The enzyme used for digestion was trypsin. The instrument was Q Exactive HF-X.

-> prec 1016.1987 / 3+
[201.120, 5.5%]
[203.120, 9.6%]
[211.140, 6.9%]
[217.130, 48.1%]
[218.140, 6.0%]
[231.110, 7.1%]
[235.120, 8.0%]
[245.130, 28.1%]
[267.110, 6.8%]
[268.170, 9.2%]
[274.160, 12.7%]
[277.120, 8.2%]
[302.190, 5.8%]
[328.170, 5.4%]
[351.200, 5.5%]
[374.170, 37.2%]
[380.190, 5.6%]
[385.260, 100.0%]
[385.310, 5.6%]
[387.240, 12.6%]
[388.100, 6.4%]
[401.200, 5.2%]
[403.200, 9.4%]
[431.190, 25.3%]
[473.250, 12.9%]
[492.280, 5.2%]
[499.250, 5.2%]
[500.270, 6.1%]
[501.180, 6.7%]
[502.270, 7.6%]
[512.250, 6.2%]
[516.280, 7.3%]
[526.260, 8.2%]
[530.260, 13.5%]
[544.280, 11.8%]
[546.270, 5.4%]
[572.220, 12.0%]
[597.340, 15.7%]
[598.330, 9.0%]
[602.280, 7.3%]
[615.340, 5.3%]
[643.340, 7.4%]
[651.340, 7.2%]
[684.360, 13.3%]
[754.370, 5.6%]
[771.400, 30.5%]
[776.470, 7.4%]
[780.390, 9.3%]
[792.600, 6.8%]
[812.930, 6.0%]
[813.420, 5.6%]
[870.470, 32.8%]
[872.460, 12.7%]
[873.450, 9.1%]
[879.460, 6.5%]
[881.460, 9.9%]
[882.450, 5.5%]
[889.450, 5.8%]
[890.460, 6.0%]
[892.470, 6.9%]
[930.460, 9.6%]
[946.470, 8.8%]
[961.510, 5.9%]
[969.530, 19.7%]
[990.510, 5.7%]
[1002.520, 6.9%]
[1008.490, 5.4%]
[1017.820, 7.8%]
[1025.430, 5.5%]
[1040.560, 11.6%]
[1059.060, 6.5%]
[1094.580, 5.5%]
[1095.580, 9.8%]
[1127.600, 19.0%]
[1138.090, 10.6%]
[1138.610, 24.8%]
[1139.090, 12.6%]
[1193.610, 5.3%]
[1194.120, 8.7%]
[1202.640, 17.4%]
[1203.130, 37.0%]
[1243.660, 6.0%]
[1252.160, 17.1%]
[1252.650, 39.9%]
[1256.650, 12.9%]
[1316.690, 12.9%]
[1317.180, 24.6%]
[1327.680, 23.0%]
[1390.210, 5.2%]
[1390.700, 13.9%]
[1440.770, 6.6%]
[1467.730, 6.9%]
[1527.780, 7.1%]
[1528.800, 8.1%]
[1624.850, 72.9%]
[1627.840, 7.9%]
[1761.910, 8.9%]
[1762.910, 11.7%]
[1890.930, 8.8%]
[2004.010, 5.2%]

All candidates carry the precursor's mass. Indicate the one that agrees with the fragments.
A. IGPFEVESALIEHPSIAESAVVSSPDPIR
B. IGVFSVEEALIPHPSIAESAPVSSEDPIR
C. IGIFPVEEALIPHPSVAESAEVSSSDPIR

Answer: A

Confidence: firm, 99%
Peak identities:
  235.12 internal-HP
  245.13 internal-PF
  267.11 internal-EH
  268.17 b3
  277.12 internal-FE
  374.17 internal-PFE
  380.19 internal-IEH
  385.26 y3
  401.20 internal-ESAL
  431.19 internal-GPFE
  516.28 a5
  526.26 b5-H2O
  544.28 b5
  597.34 y5
  602.28 internal-PFEVE
  643.34 b6
  684.36 y6
  754.37 b7-H2O
  771.40 y7
  812.93 y16²⁺
  870.47 y8
  872.46 y17-H2O²⁺
  881.46 y17²⁺
  930.46 b9
  969.53 y9
  1002.52 y19²⁺
  1040.56 y10
  1059.06 y20²⁺
  1094.58 y21²⁺
  1127.60 y11
  1138.09 y22²⁺
  1138.61 b22²⁺
  1193.61 y23-H2O²⁺
  1194.12 y23-NH3²⁺
  1202.64 y23²⁺
  1243.66 y24-NH3²⁺
  1252.16 y24²⁺
  1256.65 y12
  1316.69 y25²⁺
  1327.68 y13
  1390.21 y26²⁺
  1390.70 y26²⁺+i
  1440.77 y14
  1527.78 y15
  1624.85 y16
  1761.91 y17
  1762.91 y17+i
  1890.93 y18
  2004.01 y19